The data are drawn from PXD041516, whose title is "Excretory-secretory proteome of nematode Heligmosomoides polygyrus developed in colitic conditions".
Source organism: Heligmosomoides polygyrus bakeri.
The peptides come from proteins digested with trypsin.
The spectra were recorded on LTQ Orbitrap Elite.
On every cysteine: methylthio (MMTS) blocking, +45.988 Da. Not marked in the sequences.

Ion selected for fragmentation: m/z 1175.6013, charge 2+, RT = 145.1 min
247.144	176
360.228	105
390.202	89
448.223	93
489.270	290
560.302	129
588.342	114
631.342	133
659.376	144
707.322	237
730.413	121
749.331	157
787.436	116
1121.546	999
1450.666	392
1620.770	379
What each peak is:
247.144  b2
360.228  b3
390.202  int(FLE)
489.270  b4
588.342  b5
659.376  b6
707.322  y7
730.413  b7
787.436  b8
1121.546  y11
1450.666  y14
1620.770  y16
Proposed peptides: {"VFLEVAAGIDDVPFGISSEDAAK": "90%"}
Chemical formula: C106H164N24O36; Calculated monoisotopic mass: 2349.1740 Da; Precursor mass error: +6.0 ppm; Backbone bonds with an ion: 10 of 22; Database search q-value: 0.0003; From protein: protein disulfide-isomerase (HPBE_LOCUS6202, A0A183FHF8); Residues: 207-229; Species: Heligmosomoides polygyrus; Precursor neutral mass: 2349.188 Da; Order not fixed by the main ion series: V1-F2, D10-V12, P13-I16, S17-K23